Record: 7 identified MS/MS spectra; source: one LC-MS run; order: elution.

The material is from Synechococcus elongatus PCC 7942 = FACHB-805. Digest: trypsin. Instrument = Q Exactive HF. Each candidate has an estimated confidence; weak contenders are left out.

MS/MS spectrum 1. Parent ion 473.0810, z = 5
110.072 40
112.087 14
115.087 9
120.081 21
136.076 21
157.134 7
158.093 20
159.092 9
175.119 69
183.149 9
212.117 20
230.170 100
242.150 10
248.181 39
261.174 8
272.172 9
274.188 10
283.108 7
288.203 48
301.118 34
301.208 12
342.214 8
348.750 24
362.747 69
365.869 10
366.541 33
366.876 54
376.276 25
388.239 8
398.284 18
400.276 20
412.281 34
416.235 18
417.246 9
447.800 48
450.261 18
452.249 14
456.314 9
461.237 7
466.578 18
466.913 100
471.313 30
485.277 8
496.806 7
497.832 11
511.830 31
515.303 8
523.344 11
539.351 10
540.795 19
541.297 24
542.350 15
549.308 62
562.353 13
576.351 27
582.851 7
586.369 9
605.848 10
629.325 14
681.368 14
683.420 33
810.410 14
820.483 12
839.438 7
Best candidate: [+229.1629]-K[+229.1629]HVAQEIGAIARPDEIR 99%
Calculated monoisotopic mass: 2360.3694 Da; Intensity explained: 48%
Marked peaks:
110.072  imm. H
112.087  imm. R-NH3
158.093  y1-NH3
175.119  y1
230.170  cleaved tag
242.150  internal IGA
288.203  y2
362.747  b2^2
366.541  y10^3
412.281  b3^2
417.246  y3
447.800  b4^2
485.277  y8^2
511.830  b5^2
540.795  y10-NH3^2
541.297  y10-NH3^2 iso1
549.308  y10^2
576.351  b6^2
605.848  y11^2
629.325  y5
839.438  y7-NH3

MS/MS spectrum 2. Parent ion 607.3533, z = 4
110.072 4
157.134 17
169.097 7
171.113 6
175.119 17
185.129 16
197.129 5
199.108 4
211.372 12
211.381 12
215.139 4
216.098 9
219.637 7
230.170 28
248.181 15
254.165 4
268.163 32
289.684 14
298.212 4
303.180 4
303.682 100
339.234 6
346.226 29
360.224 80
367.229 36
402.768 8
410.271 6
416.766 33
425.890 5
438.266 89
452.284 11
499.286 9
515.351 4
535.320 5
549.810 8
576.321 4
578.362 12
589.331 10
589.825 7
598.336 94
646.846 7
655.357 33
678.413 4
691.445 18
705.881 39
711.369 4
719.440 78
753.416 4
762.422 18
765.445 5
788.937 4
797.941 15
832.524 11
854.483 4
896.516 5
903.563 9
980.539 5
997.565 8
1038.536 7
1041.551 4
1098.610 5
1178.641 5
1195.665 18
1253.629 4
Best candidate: [+229.1629]-HAPALLALTNPTTNSYK[+229.1629]R 99%
Calculated monoisotopic mass: 2425.3847 Da; Intensity explained: 87%
Marked peaks:
110.072  imm. H
157.134  internal AL-CO
169.097  internal AP
171.113  internal PT-CO
175.119  y1
185.129  internal AL
197.129  internal LT-H2O
199.108  internal PT
215.139  internal LT
216.098  internal TN
219.637  b2^2
230.170  cleaved tag
268.163  b3^2
298.212  internal ALL
303.682  b4^2
339.234  a1
360.224  b5^2
367.229  b1
410.271  a2
416.766  b6^2
438.266  b2
452.284  b7^2
499.286  y6^2
515.351  y2-NH3
535.320  b3
549.810  y7^2
589.331  y8-H2O^2
589.825  y8-NH3^2
598.336  y8^2
646.846  y9-NH3^2
655.357  y9^2
678.413  y3-NH3
691.445  a5
705.881  y10^2
719.440  b5
753.416  y11-H2O^2
762.422  y11^2
765.445  y4-NH3
788.937  y12-H2O^2
797.941  y12^2
832.524  b6
854.483  y13^2
896.516  y5
903.563  b7
980.539  y6-NH3
997.565  y6
1098.610  y7
1178.641  y8-NH3
1195.665  y8

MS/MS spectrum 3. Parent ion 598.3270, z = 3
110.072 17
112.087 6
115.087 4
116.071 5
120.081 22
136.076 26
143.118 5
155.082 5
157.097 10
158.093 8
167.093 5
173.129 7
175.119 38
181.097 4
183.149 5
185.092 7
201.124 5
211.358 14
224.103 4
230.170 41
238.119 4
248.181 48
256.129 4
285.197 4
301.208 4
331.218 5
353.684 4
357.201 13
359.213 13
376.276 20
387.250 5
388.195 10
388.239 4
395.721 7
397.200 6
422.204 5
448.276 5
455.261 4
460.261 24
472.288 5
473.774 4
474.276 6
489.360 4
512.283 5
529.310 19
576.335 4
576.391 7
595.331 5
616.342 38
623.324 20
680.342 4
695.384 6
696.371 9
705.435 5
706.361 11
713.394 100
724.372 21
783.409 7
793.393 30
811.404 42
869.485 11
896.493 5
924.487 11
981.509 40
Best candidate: [+229.1629]-ETYTSLGVPSGPTVR 99%
Calculated monoisotopic mass: 1791.9570 Da; Intensity explained: 71%
Marked peaks:
112.087  imm. R-NH3
136.076  imm. Y
155.082  internal GP
157.097  internal GV
158.093  y1-NH3
173.129  internal SL-CO
175.119  y1
185.092  internal PS
201.124  internal SL
230.170  cleaved tag
238.119  internal GPT-H2O
256.129  internal GPT
331.218  a1
357.201  y7^2
359.213  b1
455.261  y4-NH3
460.261  b2
472.288  y4
512.283  y5-NH3
529.310  y5
595.331  a3
616.342  y6
623.324  b3
695.384  y7-H2O
696.371  y7-NH3
706.361  b4-H2O
713.394  y7
724.372  b4
783.409  a5
793.393  b5-H2O
811.404  b5
869.485  y9
896.493  a6
924.487  b6
981.509  b7

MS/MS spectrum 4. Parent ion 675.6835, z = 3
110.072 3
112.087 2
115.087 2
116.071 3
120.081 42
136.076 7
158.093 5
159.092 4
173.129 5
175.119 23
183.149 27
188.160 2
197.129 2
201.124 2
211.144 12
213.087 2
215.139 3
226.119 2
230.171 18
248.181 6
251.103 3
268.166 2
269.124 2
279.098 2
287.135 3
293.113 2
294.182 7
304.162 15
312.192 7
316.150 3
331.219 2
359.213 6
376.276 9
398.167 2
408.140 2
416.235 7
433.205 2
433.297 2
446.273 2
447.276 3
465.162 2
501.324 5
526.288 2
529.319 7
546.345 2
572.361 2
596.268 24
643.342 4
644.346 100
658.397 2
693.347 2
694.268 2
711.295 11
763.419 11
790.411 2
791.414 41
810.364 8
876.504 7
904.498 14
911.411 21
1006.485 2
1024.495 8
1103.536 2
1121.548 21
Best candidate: [+229.1629]-EGIDFLPLTVDYEER 99%
Calculated monoisotopic mass: 2024.0305 Da; Intensity explained: 89%
Marked peaks:
112.087  imm. R-NH3
120.081  imm. F
136.076  imm. Y
158.093  y1-NH3
173.129  internal TV-CO
175.119  y1
183.149  internal LP-CO
197.129  internal LT-H2O
201.124  internal TV
211.144  internal LP
215.139  internal LT
230.171  cleaved tag
251.103  internal DY-CO
279.098  internal DY
287.135  y2-NH3
293.113  internal YE
294.182  internal PLT-H2O
304.162  y2
312.192  internal PLT
316.150  internal TVD
331.219  a1
359.213  b1
408.140  internal DYE
416.235  b2
433.205  y3
501.324  a3
526.288  internal PLTVD
529.319  b3
596.268  y4
644.346  b4
694.268  y5-NH3
711.295  y5
763.419  a5
791.414  b5
810.364  y6
876.504  a6
904.498  b6
911.411  y7
1006.485  y8-H2O
1024.495  y8
1103.536  y9-H2O
1121.548  y9

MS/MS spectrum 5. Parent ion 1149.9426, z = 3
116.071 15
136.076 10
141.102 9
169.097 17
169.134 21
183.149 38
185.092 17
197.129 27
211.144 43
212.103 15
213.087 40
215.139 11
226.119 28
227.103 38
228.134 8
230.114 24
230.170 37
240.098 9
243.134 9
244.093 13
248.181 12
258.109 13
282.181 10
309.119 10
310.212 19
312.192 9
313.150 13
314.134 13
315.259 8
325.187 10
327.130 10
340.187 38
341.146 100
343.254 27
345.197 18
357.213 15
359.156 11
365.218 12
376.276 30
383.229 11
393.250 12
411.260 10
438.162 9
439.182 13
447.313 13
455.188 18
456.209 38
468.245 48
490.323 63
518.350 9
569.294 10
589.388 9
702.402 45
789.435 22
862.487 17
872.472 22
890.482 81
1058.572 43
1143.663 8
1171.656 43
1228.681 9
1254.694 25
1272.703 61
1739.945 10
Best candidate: [+229.1629]-LFPDSTPALTPLEQPVLTTEQSAVLNPDQP 90%
Calculated monoisotopic mass: 3446.8024 Da; Intensity explained: 86%
Marked peaks:
116.071  y1
141.102  internal PA-CO
169.097  internal PA
169.134  internal PV-CO
183.149  internal PL-CO
185.092  internal PD-CO
197.129  internal PV
211.144  internal PL
212.103  internal NP
213.087  internal PD
215.139  internal LT
226.119  y2-H2O
227.103  y2-NH3
228.134  internal LN
230.114  internal EQ-CO
230.170  cleaved tag
240.098  internal EQ-H2O
243.134  internal LE
244.093  internal DQ
258.109  internal EQ
282.181  internal PAL
310.212  internal PVL
312.192  internal LTP
315.259  a1
325.187  internal QPV
327.130  internal NPD
340.187  internal PLE
341.146  y3-H2O
343.254  b1
359.156  y3
383.229  internal TPAL
411.260  internal PVLT
439.182  y4-NH3
455.188  internal NPDQ
456.209  y4
468.245  internal PLEQ
490.323  b2
702.402  b4
789.435  b5
862.487  a6
872.472  b6-H2O
890.482  b6
1058.572  b8
1143.663  a9
1171.656  b9
1254.694  b10-H2O
1272.703  b10
1739.945  b14

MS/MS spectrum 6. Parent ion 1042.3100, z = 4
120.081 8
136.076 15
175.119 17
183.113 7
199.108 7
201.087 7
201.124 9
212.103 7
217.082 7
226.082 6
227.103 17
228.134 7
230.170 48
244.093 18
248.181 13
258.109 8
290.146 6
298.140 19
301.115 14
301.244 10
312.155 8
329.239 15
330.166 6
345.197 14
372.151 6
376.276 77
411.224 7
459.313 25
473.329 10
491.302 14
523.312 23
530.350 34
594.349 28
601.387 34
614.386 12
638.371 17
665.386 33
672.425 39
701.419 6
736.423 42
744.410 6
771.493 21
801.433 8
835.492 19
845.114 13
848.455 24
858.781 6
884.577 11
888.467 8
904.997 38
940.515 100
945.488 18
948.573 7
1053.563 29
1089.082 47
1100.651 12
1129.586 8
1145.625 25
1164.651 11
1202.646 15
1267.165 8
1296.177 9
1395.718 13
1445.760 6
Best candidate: [+229.1629]-VWVSGNQEPLRAEIAPEALNEGAEVLSELVAAAM[+15.9949]K[+229.1629] 99%
Calculated monoisotopic mass: 4165.2135 Da; Intensity explained: 83%
Marked peaks:
183.113  internal LS-H2O
199.108  internal EP-CO
201.087  internal AE
201.124  internal LS
217.082  internal SE
226.082  internal NE-H2O
227.103  internal EP
228.134  internal LN
230.170  cleaved tag
244.093  internal NE
258.109  internal QE
298.140  internal APE
301.115  internal NEG
301.244  a1
312.155  internal LSE-H2O
329.239  b1
330.166  internal LSE
372.151  internal NQE
376.276  y1
411.224  internal EIAP
459.313  y2-CH4SO
523.312  y2
530.350  y3-CH4SO
594.349  y3
601.387  y4-CH4SO
614.386  b3
665.386  y4
672.425  y5-CH4SO
701.419  b4
736.423  y5
771.493  y6-CH4SO
835.492  y6
848.455  b13^2
884.577  y7-CH4SO
904.997  b14^2
940.515  b15^2
948.573  y7
1053.563  b17^2
1089.082  b18^2
1100.651  y9-CH4SO
1129.586  b8
1145.625  b19^2
1164.651  y9
1202.646  b20^2
1267.165  b21^2
1395.718  b24^2

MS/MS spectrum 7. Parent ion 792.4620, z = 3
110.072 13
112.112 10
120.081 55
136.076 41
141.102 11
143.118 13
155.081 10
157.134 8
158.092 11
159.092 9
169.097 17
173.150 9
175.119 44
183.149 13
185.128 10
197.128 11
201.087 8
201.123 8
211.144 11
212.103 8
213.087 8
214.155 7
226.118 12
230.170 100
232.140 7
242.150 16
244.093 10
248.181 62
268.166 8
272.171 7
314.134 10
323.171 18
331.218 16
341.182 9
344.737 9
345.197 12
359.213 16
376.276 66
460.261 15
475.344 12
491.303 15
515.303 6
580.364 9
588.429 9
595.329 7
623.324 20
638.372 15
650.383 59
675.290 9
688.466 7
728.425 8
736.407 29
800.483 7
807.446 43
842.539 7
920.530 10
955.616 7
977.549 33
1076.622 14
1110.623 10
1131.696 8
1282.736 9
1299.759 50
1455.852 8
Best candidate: [+229.1629]-ETYLALGVPGASVAEGVRK[+229.1629] 99%
Calculated monoisotopic mass: 2374.3626 Da; Intensity explained: 56%
Marked peaks:
136.076  imm. Y
155.081  internal PG
157.134  internal LA-CO
185.128  internal LA
197.128  internal VP
201.087  internal AE
226.118  internal PGA
230.170  cleaved tag
242.150  internal ALG
331.218  a1
344.737  y4^2
359.213  b1
376.276  y1
460.261  b2
595.329  a3
623.324  b3
650.383  y11^2
688.466  y4
728.425  y13^2
736.407  b4
800.483  y5-NH3
807.446  b5
920.530  b6
977.549  b7
1076.622  b8
1282.736  y11-NH3
1299.759  y11
1455.852  y13